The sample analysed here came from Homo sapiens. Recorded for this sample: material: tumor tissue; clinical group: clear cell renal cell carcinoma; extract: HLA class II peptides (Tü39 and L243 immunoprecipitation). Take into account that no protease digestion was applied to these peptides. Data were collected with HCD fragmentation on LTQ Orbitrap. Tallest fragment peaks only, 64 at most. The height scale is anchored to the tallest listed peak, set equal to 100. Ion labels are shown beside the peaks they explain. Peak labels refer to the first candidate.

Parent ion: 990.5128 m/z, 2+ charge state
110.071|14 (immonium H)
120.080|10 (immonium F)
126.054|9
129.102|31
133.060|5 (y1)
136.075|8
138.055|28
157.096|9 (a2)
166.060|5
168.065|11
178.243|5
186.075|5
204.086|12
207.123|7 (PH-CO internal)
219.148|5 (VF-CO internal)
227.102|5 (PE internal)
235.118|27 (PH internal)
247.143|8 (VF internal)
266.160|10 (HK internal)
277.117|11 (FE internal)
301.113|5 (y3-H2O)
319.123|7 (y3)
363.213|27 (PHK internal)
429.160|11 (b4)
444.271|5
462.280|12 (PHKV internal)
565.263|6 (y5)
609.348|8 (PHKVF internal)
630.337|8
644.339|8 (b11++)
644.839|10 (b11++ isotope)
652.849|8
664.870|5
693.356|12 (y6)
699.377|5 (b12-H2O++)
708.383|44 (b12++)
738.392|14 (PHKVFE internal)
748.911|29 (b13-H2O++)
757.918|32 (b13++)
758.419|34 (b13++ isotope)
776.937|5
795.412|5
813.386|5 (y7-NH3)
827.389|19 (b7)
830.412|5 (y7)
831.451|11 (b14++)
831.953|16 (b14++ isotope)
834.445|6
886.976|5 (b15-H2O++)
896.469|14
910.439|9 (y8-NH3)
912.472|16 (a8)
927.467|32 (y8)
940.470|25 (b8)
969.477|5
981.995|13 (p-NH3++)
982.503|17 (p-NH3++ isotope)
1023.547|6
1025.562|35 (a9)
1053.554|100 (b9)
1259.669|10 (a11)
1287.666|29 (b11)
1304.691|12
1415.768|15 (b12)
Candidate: SPEDLERLLPHKVFEGN
ID confidence: very strong, 99%
Error: -0.1 ppm
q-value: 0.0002
Protein: Glucose-6-phosphate isomerase (GPI, P06744)
Organism: Homo sapiens
Observed mass: 1979.011 Da
Order not fixed by the main ion series: S1-D4, L5-R7, E15-G16